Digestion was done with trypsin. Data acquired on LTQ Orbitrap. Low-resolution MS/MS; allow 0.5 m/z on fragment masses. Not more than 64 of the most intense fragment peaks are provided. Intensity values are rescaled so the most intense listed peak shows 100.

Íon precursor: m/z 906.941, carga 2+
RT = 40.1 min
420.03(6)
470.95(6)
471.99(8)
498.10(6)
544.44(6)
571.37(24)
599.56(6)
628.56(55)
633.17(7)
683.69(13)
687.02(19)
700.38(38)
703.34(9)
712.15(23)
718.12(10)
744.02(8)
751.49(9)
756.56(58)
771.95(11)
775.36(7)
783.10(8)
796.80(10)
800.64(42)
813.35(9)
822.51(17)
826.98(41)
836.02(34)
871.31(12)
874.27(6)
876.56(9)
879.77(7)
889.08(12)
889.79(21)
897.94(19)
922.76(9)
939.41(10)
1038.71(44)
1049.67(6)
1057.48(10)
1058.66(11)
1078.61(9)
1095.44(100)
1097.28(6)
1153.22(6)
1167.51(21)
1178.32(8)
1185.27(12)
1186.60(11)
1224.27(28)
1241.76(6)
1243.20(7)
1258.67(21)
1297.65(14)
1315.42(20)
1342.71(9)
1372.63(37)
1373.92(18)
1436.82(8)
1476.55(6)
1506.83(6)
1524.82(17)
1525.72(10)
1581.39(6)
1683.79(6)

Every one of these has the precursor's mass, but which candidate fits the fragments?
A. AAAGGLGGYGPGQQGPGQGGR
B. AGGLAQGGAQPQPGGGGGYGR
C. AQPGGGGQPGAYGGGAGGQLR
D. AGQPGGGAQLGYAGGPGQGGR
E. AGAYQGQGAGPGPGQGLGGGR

A
Match counts for b and y ions: 21 for A, 6 for B, 3 for C, 8 for D and 5 for E.

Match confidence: near certain
Identified fragments: y12 = 1095.44, y8 = 756.56, y7 = 628.56, y11 = 1038.71, y18++ = 800.64, b9-H2O = 700.38, y15 = 1372.63, y19++ = 836.02, y6 = 571.37, y13 = 1258.67, b14-H2O = 1167.51, prec-H2O++ = 897.94, y15++ = 687.02, b18 = 1524.82, y17++ = 771.95, b13 = 1057.48, b18 iso1 = 1525.72, y12-NH3 = 1078.61, b10 = 775.36, b7 = 498.10, y13-NH3 = 1241.76, b18-H2O = 1506.83